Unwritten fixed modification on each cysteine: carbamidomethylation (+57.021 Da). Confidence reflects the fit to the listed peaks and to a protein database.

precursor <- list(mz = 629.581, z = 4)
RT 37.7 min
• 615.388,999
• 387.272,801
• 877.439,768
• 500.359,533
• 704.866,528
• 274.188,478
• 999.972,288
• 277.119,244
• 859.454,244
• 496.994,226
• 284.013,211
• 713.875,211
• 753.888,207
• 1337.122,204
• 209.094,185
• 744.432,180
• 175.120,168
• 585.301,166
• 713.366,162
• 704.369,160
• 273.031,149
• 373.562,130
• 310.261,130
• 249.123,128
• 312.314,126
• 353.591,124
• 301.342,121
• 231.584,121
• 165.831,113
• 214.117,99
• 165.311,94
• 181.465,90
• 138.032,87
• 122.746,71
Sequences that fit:
1. EPISSEHLHRAVSVNDEDLLVR - highly likely, 90%
Mods: none | Chemical formula: C107H175N33O37 | Backbone bonds with an ion: 7 of 21 | Protein match: Fibronectin type 3 and ankyrin repeat domains protein 1 (FANK1, Q8TC84) | Taxon: Homo sapiens | Observed mass: 2514.295 Da | Order taken from the database: E1-N15
Peak labels:
- 615.388: y5
- 387.272: y3
- 877.439: b16-H2O²⁺
- 500.359: y4
- 274.188: y2
- 999.972: b18-NH3²⁺
- 859.454: y7
- 713.875: b13-NH3²⁺
- 209.094: b2-H2O
- 744.432: y6
- 175.120: y1
- 585.301: b10-NH3²⁺
- 713.366: b13-H2O²⁺

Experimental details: The sample is from Homo sapiens. The peptides come from proteins digested with trypsin. MS2 fragmentation method: HCD.